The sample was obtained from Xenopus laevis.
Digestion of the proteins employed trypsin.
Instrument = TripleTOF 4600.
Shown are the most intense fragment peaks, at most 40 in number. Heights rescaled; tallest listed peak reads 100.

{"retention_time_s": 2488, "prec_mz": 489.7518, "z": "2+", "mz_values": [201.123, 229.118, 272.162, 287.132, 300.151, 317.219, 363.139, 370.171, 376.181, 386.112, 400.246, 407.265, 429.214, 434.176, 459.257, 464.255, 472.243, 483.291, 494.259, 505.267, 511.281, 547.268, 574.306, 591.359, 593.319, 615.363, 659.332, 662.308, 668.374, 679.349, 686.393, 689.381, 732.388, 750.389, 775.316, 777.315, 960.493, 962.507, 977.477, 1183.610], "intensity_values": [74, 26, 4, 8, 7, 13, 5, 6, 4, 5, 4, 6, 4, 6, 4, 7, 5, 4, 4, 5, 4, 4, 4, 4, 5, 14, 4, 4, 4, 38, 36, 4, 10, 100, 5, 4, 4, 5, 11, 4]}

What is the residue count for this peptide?
The peptide has 9 residues.

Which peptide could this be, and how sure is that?
DIASQM[Oxidation]IGK [95%]

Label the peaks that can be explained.
  201.123 a2
  229.118 b2
  272.162 a3
  300.151 b3
  317.219 y3
  464.255 y4
  662.308 y6-NH3
  679.349 y6
  750.389 y7

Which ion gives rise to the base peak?
The peak at m/z 750.389 is y7: the last 7 residues (ASQMIGK), charge 1+.

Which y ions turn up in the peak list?
y3, y4, y6 and y7.